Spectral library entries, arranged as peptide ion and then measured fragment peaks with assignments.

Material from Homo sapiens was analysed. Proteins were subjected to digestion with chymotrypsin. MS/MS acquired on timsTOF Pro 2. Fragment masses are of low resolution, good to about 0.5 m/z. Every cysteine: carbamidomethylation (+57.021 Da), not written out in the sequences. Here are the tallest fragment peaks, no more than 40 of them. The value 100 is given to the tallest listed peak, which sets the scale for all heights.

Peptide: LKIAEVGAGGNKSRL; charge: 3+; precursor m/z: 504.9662
242.22(12) b2,
314.20(12),
355.30(11) b3,
366.24(12) y7^2,
375.27(7) y3,
401.76(16) y8^2,
430.27(14) y9^2,
430.77(11),
461.63(19),
467.30(15),
467.63(16) y14^3,
467.97(15),
468.30(7),
479.80(43) y10^2,
480.30(13),
523.30(9),
535.32(15) y11-18^2,
544.32(33) y11^2,
544.82(15),
579.84(84) y12^2,
580.34(42),
580.84(24),
636.38(100) y13^2,
636.88(51),
637.38(20),
674.41(21) y6,
700.42(14) y14^2,
700.92(11),
701.42(10),
731.43(65) y7,
732.43(27) y7 isotope,
746.40(11),
802.46(24) y8,
803.47(15) y8 isotope,
859.48(99) y9,
860.48(46) y9 isotope,
861.49(19),
958.54(24) y10,
959.54(13) y10 isotope,
1087.57(11) y11
Estimated confidence: almost certain, 99%